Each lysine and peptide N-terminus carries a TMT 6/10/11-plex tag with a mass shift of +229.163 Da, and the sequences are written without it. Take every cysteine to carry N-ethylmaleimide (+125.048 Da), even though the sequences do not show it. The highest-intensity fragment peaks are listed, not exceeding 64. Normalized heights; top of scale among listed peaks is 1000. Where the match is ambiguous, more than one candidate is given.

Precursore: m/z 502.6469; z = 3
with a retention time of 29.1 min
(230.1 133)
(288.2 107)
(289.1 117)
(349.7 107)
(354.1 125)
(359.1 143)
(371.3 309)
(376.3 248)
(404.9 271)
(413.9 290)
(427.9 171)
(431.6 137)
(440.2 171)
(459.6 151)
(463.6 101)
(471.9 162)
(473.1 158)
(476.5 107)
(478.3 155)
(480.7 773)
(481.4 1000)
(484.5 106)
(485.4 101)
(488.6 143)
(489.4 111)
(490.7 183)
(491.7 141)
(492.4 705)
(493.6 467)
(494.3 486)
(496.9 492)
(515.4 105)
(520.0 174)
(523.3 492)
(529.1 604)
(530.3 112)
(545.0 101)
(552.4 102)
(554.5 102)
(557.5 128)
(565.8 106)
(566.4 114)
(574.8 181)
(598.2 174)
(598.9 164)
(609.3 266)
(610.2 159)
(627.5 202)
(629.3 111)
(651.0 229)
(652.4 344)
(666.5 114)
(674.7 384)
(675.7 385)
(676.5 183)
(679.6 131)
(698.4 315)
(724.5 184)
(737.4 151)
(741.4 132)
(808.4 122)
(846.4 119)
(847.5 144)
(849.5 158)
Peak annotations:
* 376.3 = y1 +K
* 523.3 = y2 +F
* 652.4 = y3 +E
* 627.5 = b4
* 741.4 = b5 +N
* 371.3 = b5++
* 427.9 = b6++ +I
* 492.4 = b7++ +E
* 565.8 = b8++ +F
* 440.2 = y5++ or b2-NH3
* 496.9 = parent-H2O+++
Match: RAAVNIEFK
Estimated confidence: fairly confident, 95%
Modified residues: only the fixed ones; Mass error: +3.8 ppm; Intensity explained: 23%; Bonds covered: 5 of 8; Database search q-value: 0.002; From protein: ATP-binding cassette sub-family G member 1 (Abcg1, Q64343); Position in protein: 72-80; Organism: Mus musculus; Neutral mass: 1504.919 Da

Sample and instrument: Taxon: Mus musculus. The digest was prepared with trypsin. Acquired on LTQ Orbitrap Velos with CID. Fragments were measured at unit resolution, so match them within 0.5 m/z.